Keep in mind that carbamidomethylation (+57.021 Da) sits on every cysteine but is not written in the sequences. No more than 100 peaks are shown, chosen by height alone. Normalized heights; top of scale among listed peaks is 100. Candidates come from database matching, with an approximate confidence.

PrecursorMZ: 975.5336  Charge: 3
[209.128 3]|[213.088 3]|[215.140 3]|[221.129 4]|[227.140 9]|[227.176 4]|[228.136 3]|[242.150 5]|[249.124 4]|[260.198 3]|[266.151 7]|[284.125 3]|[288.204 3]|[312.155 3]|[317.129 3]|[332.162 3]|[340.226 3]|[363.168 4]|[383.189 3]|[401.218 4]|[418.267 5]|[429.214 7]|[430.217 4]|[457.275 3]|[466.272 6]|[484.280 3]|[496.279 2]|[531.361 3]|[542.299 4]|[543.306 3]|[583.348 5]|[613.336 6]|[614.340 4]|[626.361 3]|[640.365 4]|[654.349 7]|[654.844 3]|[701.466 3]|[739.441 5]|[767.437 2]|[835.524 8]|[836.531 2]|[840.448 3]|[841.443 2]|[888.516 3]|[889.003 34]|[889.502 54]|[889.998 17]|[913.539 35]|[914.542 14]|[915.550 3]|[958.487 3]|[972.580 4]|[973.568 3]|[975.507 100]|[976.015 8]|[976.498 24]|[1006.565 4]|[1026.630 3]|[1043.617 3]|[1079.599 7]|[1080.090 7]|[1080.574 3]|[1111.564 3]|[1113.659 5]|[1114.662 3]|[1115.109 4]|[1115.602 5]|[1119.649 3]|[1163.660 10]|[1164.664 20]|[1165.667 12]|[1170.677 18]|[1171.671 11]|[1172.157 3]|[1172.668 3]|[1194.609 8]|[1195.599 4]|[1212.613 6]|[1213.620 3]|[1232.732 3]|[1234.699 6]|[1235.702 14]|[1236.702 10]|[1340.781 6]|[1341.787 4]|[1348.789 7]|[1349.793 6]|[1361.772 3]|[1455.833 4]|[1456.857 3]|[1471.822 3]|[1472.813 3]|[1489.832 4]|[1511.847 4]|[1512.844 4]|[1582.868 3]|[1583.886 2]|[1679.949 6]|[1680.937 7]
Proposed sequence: LIGENLVEDGATLQMGIGSIPDAVLSALK
Assignment confidence: 90%
Chemical formula: C128H218N32O43S
Calculated mass: 2923.5576 Da
Matched intensity: 24%
Cleavages seen: 15 of 28
Protein match: Acetyl-CoA hydrolase (A0A8R2AN42)
Protein positions: 243-271
Taxon: Bombyx mori
Order taken from the database: G3-L6, E8-A11, L13-Q14, G16-I17, P21-D22, A23-V24, S26-A27, L28-K29
Interpreted peaks: 913.539 is y9 | 1170.677 is y12 | 914.542 is y9 iso1 | 1171.671 is y12 iso1 | 1194.609 is b12-H2O | 1340.781 is y14 | 1212.613 is b12 | 1113.659 is y11 | 418.267 is y4 | 739.441 is b7 | 640.365 is b6 | 227.176 is b2 | 1341.787 is y14 iso1 | 1026.630 is y10 | 1172.668 is y12 iso2 | 1472.813 is y15 iso1 | 1471.822 is y15 | 317.129 is internal QMG | 228.136 is internal GIG | 1582.868 is y16-NH3 | 284.125 is internal PDA | 260.198 is y2 | 1111.564 is b11 | 531.361 is y5 | 457.275 is y9 2+ | 915.550 is y9 iso2 | 1213.620 is b12 iso1 | 701.466 is y7 | 1114.662 is y11 iso1 | 496.279 is internal PDAVL

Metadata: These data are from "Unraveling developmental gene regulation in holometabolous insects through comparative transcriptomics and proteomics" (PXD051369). Sample: Bombyx mori. Sample conditions: material: whole animal; time: pupa, day 3 post-pupation; stage: pupa. Proteins were proteolysed with trypsin. How were the spectra acquired? On Orbitrap Exploris 480, using HCD.